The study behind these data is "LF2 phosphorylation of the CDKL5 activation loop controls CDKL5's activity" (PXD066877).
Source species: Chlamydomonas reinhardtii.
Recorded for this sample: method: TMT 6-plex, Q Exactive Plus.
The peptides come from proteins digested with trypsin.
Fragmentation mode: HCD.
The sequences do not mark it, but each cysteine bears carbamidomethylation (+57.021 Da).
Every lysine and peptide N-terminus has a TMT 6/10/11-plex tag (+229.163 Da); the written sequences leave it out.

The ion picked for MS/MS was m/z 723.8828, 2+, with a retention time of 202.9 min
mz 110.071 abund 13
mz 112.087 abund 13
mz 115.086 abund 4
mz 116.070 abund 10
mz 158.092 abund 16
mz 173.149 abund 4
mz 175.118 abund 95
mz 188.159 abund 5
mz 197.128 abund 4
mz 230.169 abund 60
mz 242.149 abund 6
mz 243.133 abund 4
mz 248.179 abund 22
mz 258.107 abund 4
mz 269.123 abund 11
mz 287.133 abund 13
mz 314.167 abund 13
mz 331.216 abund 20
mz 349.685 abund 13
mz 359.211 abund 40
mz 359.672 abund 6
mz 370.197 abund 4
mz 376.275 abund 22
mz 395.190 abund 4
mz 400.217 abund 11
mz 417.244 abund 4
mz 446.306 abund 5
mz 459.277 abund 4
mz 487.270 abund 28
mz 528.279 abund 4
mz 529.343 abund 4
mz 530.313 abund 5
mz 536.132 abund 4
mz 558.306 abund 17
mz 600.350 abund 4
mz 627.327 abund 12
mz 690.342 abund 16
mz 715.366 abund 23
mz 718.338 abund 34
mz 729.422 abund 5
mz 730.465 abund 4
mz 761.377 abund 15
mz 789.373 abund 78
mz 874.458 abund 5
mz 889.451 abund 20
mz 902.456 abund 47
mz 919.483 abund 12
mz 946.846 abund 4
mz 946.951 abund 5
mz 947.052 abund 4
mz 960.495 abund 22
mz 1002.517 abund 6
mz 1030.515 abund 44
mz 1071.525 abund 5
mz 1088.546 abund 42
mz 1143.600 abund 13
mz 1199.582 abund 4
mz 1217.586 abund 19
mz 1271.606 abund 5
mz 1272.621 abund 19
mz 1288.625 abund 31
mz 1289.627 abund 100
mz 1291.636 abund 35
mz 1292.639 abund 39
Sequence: EQACALQLER
How sure: near certain, 99%
Lower-ranked matches: none
Share of listed intensity explained: 61%
Cleavages seen: 9 of 9
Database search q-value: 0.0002
Residues the ladder does not order: none
Ions assigned:
- y1, 175.12
- y3, 417.24
- y6, 729.42
- y7, 889.45
- y8, 960.50
- y9, 1088.55
- b1, 359.21
- b2, 487.27
- b3, 558.31
- b4, 718.34
- b5, 789.37
- b6, 902.46
- b7, 1030.52
- b8, 1143.60
- y1-NH3, 158.09
- y2-NH3, 287.13
- y3-NH3, 400.22
- y4-NH3, 528.28
- y9-NH3, 1071.53
- a1, 331.22
- a2, 459.28
- a3, 530.31
- a4, 690.34
- a5, 761.38
- a6, 874.46
- a7, 1002.52
- p-NH3++, 715.37
- int LQ, 242.15
- int LE, 243.13
- immonium R-NH3, 112.09
- intact tag, 230.17